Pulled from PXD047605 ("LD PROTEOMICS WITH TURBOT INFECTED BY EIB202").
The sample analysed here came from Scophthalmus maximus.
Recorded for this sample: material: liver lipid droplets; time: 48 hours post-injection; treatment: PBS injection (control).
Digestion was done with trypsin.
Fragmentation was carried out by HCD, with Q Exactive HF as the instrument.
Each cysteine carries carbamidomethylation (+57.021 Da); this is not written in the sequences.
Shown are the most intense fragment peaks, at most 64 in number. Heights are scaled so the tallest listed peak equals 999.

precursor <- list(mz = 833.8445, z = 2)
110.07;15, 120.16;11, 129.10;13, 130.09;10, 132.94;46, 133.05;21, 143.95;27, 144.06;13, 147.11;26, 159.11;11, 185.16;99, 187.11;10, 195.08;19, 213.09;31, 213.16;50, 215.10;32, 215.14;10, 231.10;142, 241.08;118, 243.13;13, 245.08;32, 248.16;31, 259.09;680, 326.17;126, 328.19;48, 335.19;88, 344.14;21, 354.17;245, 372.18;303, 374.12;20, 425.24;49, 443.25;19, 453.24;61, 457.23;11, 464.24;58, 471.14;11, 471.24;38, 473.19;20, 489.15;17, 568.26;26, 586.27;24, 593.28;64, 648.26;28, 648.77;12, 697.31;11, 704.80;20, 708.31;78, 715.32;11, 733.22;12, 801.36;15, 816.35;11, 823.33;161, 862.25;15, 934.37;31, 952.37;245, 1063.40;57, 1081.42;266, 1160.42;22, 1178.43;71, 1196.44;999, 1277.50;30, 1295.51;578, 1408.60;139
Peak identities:
147.11  y1 +K
248.16  y2 +T
335.19  y3 +S
464.24  y4 +E
593.28  y5 +E
708.31  y6 +D
823.33  y7 +D
952.37  y8 +E
1081.42  y9 +E
1196.44  y10 +D
1295.51  y11 +V
648.26  y11++
1408.60  y12 +I
704.80  y12++
259.09  b2 +EE
372.18  b3 +I
471.24  b4 +V
586.27  b5 +D
715.32  b6 +E
129.10  y1-H2O
130.09  y1-NH3
934.37  y8-H2O
1063.40  y9-H2O
1178.43  y10-H2O
1277.50  y11-H2O
241.08  b2-H2O
354.17  b3-H2O
453.24  b4-H2O
568.26  b5-H2O
697.31  b6-H2O
231.10  a2
443.25  a4
185.16  int IV-CO
187.11  int VD-CO
213.16  int IV
215.10  int VD
215.14  int EI-CO
243.13  int EI
245.08  int DE
328.19  int IVD
374.12  int DEE
457.23  int EIVD
473.19  int VDEE
489.15  int DEED
Ranking: {"EEIVDEEDDEESTK": "almost certain"}
Modified residues: none
Chemical formula: C66H103N15O35
Monoisotopic mass: 1665.6741 Da
Intensity explained: 91%
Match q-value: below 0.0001
Precursor neutral mass: 1665.674 Da
Residues whose order the peaks leave open: none